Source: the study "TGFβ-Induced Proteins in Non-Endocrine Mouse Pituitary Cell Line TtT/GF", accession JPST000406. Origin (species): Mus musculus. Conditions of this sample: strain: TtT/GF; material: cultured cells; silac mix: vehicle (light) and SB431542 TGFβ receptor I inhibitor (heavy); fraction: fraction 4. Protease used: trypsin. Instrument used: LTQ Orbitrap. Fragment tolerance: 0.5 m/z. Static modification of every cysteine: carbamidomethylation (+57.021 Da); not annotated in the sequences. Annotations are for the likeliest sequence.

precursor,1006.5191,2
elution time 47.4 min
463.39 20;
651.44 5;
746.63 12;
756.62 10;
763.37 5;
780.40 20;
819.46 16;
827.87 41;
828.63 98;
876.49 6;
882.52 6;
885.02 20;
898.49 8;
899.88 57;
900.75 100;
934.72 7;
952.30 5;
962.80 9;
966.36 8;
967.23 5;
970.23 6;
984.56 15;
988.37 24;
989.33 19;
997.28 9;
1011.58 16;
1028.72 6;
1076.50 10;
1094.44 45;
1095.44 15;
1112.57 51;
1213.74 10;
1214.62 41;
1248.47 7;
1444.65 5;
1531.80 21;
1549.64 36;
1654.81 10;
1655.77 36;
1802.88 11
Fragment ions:
m/z 463.39: y(5)
m/z 746.63: y(8) +PSV
m/z 900.75: y(10) +PG
m/z 1028.72: y(11) +Q
m/z 1214.62: y(13) +GE
m/z 1444.65: y(15) +TE
m/z 1655.77: y(17) +PN
m/z 828.63: y(17)^2+
m/z 885.02: y(18)^2+ +L
m/z 984.56: b(10)
m/z 1112.57: b(11) +Q
m/z 1549.64: b(16)
m/z 1802.88: b(19) +GPV
m/z 882.52: y(10)-18
m/z 1011.58: y(11)-17
m/z 819.46: y(17)-18^2+
m/z 651.44: b(7)-18
m/z 780.40: b(8)-18
m/z 966.36: b(10)-18
m/z 1094.44: b(11)-18
m/z 1248.47: b(13)-18
m/z 1531.80: b(16)-18
m/z 997.28: p-18^2+
m/z 967.23: b(10)-18 isotope
m/z 1095.44: b(11)-18 isotope
Putative peptide: AATLPNTEGEQPGPSVGPVGK[Label:13C(6)], probability 0.90
Theoretical neutral mass: 2011.0318 Da; Mass error: -4.0 ppm; Matched intensity: 73%; Backbone bonds with an ion: 9 of 20; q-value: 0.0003; Observed mass: 2011.024 Da; Order not fixed by the main ion series: A1-T3, P5-N6, T7-E8, G9-E10, P12-G13, P14-V16, G17-V19, G20-K21